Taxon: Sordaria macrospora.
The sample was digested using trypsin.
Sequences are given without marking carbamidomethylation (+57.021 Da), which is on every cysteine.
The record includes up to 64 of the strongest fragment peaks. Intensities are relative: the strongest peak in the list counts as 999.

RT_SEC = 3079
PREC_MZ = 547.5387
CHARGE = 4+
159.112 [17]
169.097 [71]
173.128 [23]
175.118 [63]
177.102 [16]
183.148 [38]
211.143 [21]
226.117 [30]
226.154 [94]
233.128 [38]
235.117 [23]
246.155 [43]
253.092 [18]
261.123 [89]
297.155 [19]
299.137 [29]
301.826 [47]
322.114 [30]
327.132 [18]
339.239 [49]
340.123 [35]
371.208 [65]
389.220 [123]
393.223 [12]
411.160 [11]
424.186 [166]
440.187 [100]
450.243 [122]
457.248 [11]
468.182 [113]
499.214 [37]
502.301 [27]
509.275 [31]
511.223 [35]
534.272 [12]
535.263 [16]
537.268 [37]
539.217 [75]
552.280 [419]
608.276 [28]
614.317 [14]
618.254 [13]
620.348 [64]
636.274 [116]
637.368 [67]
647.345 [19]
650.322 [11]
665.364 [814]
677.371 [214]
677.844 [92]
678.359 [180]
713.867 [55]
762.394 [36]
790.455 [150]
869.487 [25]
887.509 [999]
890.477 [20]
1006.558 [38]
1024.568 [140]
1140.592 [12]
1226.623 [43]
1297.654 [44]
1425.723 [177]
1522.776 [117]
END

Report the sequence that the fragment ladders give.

Neutral precursor mass: 2186.126 Da, from m/z 547.5387 at charge 4+.

Here is the y series, read from the C-terminus and starting from water plus a proton (19.018):
y1 175.118: +156.100 = R
y2 246.155: +71.037 = A
y3 393.223: +147.068 = F
y4 450.243: +57.020 = G
y6 620.348: +170.105 = a gap that fits A + V, or G + L/I (order open)
y7 677.371: +57.023 = G
y8 790.455: +113.084 = L/I
y9 887.509: +97.054 = P
y10 1024.568: +137.059 = H
y12 1226.623: +202.055 = a gap that fits D + S (order open)
y13 1297.654: +71.031 = A
y 1425.723: +128.069 = a gap that fits Q, or A + G (order open)
y 1522.776: +97.053 = P
Difference between MH+ and the last y ion: 664.36 = residues not identified by this step

Here is the b series, read from the N-terminus and starting from a proton (1.007):
b2 226.154: +225.147 = a gap that fits K + P (order open)
b3 389.220: +163.066 = Y
b4 552.280: +163.060 = Y
b5 665.364: +113.084 = L/I
b 890.477: +225.113 = a gap that fits P + Q (order open)

Partial sequence: <gap 225.147>YYLP<gap 128.069>A<gap 202.055>HPLG<gap 170.105>GFAR. Each L may be isoleucine.

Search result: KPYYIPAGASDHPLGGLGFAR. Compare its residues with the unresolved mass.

KP weighs 225.148, for the gap of 225.147.
AG weighs 128.059, for the gap of 128.069.
SD weighs 202.059, for the gap of 202.055.
GL weighs 170.106, for the gap of 170.105.
Whole peptide: calculated 2186.127 Da, measured 2186.126.

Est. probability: 99%
Peaks accounted for: PA internal (169.10), y1+ (175.12), IP-CO internal (183.15), IP internal (211.14), PAG internal (226.12), b2+ (226.15), PY-CO internal (233.13), HP internal (235.12), y2+ (246.16), DH internal (253.09), PY internal (261.12), PAGA internal (297.16), YY-CO internal (299.14), SDH-H2O internal (322.11), YY internal (327.13), SDH internal (340.12), b3-H2O+ (371.21), b3+ (389.22), y3+ (393.22), ASDH internal (411.16), PYY internal (424.19), y4+ (450.24), PAGASD internal (499.21), b4-H2O+ (534.27), PYYI internal (537.27), b4+ (552.28), y6+ (620.35), a5+ (637.37), b5-H2O+ (647.35), b5+ (665.36), y7+ (677.37), y14++ (677.84), y8+ (790.46), y9+ (887.51), b8+ (890.48), y10+ (1024.57), y12+ (1226.62), y13+ (1297.65), y15+ (1425.72), y16+ (1522.78)